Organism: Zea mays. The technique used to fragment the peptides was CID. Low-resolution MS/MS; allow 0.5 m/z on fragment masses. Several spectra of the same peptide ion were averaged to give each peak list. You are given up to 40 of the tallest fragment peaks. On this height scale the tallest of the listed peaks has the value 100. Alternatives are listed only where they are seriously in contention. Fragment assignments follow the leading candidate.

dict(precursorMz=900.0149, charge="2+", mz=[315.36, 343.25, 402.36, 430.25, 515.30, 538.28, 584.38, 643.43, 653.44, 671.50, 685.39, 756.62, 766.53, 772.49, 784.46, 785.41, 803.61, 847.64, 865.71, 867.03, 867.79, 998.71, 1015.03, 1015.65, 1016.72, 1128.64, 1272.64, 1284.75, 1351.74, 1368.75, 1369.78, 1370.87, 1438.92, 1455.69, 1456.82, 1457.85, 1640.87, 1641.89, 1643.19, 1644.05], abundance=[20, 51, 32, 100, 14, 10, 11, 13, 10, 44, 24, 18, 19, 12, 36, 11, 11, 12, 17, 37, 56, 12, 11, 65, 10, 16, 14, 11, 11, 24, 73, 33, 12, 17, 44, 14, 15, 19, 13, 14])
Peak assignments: y5 at 515.30 | y7 at 685.39 | y8 at 772.49 | y11 at 1015.65 | y12 at 1128.64 | y14 at 1272.64 | y15 at 1369.78 | y16 at 1456.82 | b1 at 343.25 | b2 at 430.25 | b4 at 584.38 | b5 at 671.50 | b6 at 784.46 | b12 at 1284.75 | y15-H2O at 1351.74 | b5-H2O at 653.44 | b6-H2O at 766.53 | a1 at 315.36 | a5 at 643.43 | a6 at 756.62 | a2 or y4 at 402.36 | b6 13C at 785.41 | y11 13C at 1016.72 | y15 13C at 1370.87 | y16 13C at 1457.85
Match: [+229.1629]-LSPGSLN[+0.9840]GASGIIGLGR
Match probability: 0.99
Chemical formula: C75[13C]4H136N21[15N]O25
Theoretical neutral mass: 1798.0152 Da
Residues whose order the peaks leave open: N7-A9, G11-I12, I13-R17